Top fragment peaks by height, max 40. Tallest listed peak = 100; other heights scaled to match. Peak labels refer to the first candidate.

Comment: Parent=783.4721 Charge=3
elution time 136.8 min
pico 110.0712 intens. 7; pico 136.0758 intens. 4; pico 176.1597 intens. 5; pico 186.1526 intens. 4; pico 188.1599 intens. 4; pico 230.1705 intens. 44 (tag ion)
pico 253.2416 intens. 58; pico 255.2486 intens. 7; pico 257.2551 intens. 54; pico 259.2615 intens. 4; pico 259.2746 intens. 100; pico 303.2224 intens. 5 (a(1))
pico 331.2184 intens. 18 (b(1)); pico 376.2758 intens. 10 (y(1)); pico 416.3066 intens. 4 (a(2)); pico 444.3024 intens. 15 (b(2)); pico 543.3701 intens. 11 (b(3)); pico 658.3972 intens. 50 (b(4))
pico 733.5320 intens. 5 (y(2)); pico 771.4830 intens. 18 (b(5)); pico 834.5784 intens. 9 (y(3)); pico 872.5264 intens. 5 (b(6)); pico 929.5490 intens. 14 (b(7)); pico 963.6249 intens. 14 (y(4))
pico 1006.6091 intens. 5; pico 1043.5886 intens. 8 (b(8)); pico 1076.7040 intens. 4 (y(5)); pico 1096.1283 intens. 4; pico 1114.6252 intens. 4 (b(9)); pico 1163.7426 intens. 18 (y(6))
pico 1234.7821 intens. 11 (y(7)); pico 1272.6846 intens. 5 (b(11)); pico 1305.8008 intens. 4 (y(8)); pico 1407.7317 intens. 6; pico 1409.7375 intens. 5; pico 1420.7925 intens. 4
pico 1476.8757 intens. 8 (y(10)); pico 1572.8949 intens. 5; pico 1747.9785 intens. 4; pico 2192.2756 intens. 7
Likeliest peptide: [TMT6plex]-TLVDLTGNAASIETK[TMT6plex]K[TMT6plex]
Probability correct: 0.99
Modified residues: a TMT 6/10/11-plex tag on the N-terminus, a TMT 6/10/11-plex tag on K15 and a TMT 6/10/11-plex tag on K16
Calculated mass: 2347.3931 Da
Share of listed intensity explained: 50%
Bond coverage: 15 of 15
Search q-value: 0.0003
Protein: RRM domain-containing protein (MGAL_10B048552, A0A8B6E7S3)
Observed mass: 2347.394 Da

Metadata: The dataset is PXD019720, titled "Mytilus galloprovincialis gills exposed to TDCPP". Source organism: Mytilus galloprovincialis. Experimental condition: run type: fraction series; material: gills; mixed conditions: control, solvent control (acetone) and TDCPP 10 µg/L at 7 and 28 days; extract: high pH reversed-phase peptide fraction; fraction: fraction 6. Enzymatic digestion was performed using trypsin. Acquisition instrument: LTQ Orbitrap Elite.